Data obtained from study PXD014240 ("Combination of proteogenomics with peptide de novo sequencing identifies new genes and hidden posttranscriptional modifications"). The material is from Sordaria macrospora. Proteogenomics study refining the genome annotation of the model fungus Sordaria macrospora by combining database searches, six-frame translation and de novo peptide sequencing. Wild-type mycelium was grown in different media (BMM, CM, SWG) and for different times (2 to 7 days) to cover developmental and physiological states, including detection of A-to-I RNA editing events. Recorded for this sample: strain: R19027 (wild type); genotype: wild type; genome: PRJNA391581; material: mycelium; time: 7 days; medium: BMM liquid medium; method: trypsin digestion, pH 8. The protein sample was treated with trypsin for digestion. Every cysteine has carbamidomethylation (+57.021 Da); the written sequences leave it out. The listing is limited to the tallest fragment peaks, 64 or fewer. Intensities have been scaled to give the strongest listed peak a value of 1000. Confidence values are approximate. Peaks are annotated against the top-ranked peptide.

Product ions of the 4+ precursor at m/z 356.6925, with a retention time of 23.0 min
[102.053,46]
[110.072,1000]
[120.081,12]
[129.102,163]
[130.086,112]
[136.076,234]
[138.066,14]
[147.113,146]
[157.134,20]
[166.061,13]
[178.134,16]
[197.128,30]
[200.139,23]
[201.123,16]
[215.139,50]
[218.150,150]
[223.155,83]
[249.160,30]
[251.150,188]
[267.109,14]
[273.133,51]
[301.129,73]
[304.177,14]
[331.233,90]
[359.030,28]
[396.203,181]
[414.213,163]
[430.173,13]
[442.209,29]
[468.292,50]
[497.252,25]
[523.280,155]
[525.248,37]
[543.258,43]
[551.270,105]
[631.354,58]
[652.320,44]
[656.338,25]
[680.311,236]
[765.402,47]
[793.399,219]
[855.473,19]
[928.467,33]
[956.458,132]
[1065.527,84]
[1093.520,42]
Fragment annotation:
110.072  Imm-H
129.102  y1-H2O
130.086  y1-NH3
136.076  Imm-Y
147.113  y1
200.139  y2-H2O
201.123  y2-NH3
218.150  y2
223.155  a2
251.150  b2
267.109  int(HE)
273.133  int(YH-CO)
301.129  int(YH)
331.233  y3
396.203  b3-H2O
414.213  b3
430.173  int(YHE)
468.292  y4
523.280  a4
543.258  int(LYHE)
551.270  b4
631.354  y5
652.320  a5
680.311  b5
765.402  a6
793.399  b6
855.473  y7-H2O
928.467  a7
956.458  b7
1065.527  a8
1093.520  b8
Candidate: HLYHELYHLAK, confident
PTMs: none | Molecular formula: C68H98N18O16 | Monoisotopic mass: 1422.7408 Da | Share of listed intensity explained: 91% | Bonds covered: 9 of 10 | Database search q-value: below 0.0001 | From protein: Ribosomal protein L19 (SMACR_12706, A0A8S8ZZE1) | Location: 118-128 | Organism: Sordaria macrospora